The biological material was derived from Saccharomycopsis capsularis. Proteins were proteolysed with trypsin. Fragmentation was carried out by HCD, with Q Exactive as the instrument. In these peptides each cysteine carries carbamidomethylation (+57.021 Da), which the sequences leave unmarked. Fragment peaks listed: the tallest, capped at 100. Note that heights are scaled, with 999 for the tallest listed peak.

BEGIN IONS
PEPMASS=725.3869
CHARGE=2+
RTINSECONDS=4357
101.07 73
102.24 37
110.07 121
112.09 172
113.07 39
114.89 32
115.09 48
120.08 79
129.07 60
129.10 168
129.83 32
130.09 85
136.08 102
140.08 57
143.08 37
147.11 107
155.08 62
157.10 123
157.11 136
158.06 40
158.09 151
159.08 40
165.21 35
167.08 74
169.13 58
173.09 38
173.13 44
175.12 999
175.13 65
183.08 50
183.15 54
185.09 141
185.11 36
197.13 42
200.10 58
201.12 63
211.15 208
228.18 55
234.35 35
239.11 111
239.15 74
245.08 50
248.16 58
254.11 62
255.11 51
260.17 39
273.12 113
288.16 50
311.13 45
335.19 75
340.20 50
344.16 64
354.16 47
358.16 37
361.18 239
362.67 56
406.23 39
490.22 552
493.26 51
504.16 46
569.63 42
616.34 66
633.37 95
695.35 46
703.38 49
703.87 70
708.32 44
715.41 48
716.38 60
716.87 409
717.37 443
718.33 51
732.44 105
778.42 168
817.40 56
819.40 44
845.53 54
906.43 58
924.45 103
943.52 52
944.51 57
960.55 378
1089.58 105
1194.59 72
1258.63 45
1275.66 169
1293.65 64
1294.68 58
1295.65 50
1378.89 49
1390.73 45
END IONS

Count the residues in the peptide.
It has 12 residues.

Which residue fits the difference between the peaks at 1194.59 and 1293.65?
The gap comes to 99.06. The residue that fits is valine (V), residue mass 99.07.

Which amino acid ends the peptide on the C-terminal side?
R = arginine.

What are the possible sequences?
  RVTYLVLDEADR (99%)

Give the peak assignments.
y1 175.12
y3 361.18
y4 490.22
y6 718.33
y7 817.40
y10 1194.59
y11 1293.65
b5 633.37
b6 732.44
b7 845.53
b8 960.55
b9 1089.58
b11 1275.66
y1-18 157.11
y1-17 158.09
y2-17 273.12
y3-17 344.16
b2-17 239.15
b3-17 340.20
b5-17 616.34
b6-17 715.41
b8-17 943.52
b11-17 1258.63
a2 228.18
parent-18(2+) 716.38
parent-17(2+) 716.87
int. VT-28 173.13
int. VT 201.12
int. DE 245.08
int. LDE 358.16
immonium R-17 112.09
immonium Y 136.08
parent-17(2+) M+1 717.37

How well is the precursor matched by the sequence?
Taking 725.3884 as the calculated m/z, the error equals -2.1 ppm.

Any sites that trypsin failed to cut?
No cut occurred after R1, so the count is 1.